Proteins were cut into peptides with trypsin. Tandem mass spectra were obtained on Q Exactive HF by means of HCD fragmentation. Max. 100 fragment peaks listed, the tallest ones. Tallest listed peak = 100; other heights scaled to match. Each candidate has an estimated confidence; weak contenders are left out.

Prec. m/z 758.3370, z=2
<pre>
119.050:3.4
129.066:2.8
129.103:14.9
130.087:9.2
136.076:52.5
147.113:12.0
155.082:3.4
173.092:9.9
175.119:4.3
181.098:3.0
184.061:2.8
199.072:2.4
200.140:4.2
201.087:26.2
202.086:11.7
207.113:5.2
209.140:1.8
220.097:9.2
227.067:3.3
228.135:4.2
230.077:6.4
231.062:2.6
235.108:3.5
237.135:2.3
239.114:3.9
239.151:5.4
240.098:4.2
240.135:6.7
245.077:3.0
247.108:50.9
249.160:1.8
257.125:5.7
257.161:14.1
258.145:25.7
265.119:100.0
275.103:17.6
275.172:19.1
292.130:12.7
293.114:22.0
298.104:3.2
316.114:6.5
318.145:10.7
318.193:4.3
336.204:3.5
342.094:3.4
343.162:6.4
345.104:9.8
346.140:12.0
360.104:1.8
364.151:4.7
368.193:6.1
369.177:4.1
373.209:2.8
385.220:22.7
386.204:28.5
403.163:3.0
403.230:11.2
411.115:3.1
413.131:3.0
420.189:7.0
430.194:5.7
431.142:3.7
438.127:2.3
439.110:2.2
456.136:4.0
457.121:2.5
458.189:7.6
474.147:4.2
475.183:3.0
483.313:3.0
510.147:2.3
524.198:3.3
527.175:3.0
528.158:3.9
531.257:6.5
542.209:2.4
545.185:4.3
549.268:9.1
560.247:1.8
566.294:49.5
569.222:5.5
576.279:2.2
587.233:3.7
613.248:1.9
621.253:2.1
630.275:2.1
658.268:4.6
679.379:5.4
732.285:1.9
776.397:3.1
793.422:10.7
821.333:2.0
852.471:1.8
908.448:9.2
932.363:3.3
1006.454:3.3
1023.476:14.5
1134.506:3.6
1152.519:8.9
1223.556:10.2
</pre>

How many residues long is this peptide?
Length: 12 residues.

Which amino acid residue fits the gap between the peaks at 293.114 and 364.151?
Observed 71.037, residue mass 71.037, matched to alanine (A).

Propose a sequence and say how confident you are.
  EYAEDDNIYQQK [very strong, 99%]

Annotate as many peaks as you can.
129.103 y1-H2O, 130.087 y1-NH3, 136.076 immonium Y, 147.113 y1, 173.092 internal-AE-CO, 200.140 internal-NI-CO, 201.087 internal-AE, 207.113 internal-YA-CO, 227.067 internal-ED-H2O, 228.135 internal-NI, 230.077 internal-DN, 231.062 internal-DD, 235.108 internal-YA, 245.077 internal-ED, 257.125 internal-QQ, 257.161 y2-H2O, 258.145 y2-NH3, 265.119 a2, 275.103 b2-H2O, 275.172 y2, 292.130 internal-YQ, 293.114 b2, 298.104 internal-AED-H2O, 316.114 internal-AED, 342.094 internal-EDD-H2O, 343.162 internal-DNI, 345.104 internal-DDN, 346.140 b3-H2O, 360.104 internal-EDD, 364.151 b3, 385.220 y3-H2O, 386.204 y3-NH3, 403.230 y3, 420.189 internal-YQQ, 431.142 internal-AEDD, 458.189 internal-DDNI, 474.147 internal-EDDN, 475.183 b4-H2O, 549.268 y4-NH3, 566.294 y4, 679.379 y5, 776.397 y6-NH3, 793.422 y6, 908.448 y7, 932.363 b8-H2O, 1006.454 y8-NH3, 1023.476 y8, 1134.506 y9-H2O, 1152.519 y9, 1223.556 y10

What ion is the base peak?
Identity of m/z 265.119: a2 - the first 2 residues (EY), charge 1+, minus CO.

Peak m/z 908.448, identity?
m/z 908.448 is assigned as y7, that is, the last 7 residues (DNIYQQK), charge 1+.